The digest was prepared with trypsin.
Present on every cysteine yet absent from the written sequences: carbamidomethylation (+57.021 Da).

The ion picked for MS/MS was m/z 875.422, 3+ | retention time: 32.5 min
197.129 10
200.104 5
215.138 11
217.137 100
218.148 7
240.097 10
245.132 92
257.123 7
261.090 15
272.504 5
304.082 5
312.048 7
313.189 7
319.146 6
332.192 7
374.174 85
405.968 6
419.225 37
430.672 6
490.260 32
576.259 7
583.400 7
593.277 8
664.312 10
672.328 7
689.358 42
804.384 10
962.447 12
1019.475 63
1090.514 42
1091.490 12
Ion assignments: 218.148 is y2 +AK; 332.192 is y3 +N; 419.225 is y4 +S; 490.260 is y5 +A; 689.358 is y7 +AQ; 804.384 is y8 +D; 962.447 is y10 +SA; 1019.475 is y11 +G; 1090.514 is y12 +A; 245.132 is b2 +LM; 374.174 is b3 +E; 672.328 is y7-NH3; 217.137 is a2; 200.104 is AQ internal; 257.123 is QQ internal; 261.090 is ME internal; 313.189 is IAQ internal
Match: LMEIAQQQHAQQQAGSADAQASNAK (probable)
Mods: none
Formula: C106H174N36O40S
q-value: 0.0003
Measured neutral mass: 2623.244 Da
Stretches of unproven order: L1-M2, I4-Q13, S16-A17, A19-Q20, A24-K25